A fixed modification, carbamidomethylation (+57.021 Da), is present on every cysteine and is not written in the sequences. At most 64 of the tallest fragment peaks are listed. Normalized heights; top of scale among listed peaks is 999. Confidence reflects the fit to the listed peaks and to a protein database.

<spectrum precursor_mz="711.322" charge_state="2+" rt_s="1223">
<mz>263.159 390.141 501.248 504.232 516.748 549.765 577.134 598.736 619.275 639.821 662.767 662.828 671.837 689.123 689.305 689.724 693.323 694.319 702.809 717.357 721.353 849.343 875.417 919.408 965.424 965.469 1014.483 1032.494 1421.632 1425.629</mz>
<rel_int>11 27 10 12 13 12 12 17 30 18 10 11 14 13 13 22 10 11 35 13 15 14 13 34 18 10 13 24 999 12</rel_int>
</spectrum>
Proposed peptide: RDSLTGSSDLY(ph)K [good]
Chemical formula: C56H93N16O25P
Calculated monoisotopic mass: 1420.6235 Da
Explained intensity: 80%
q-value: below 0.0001
Species: Homo sapiens
Precursor neutral mass: 1420.629 Da
What each peak is:
y2: 390.141
y7: 849.343
b7: 717.357
b9: 919.408
b10: 1032.494
b10²⁺: 516.748
b10-H2O: 1014.483
precursor-NH3²⁺: 702.809
precursor: 1421.632

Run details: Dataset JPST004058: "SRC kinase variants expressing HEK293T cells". The sample was obtained from Homo sapiens. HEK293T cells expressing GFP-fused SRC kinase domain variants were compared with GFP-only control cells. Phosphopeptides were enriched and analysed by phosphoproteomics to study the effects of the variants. Experimental condition: strain: HEK293T; material: cell lysate; extract: TiO2 phosphopeptide enrichment. Digestion protease: trypsin.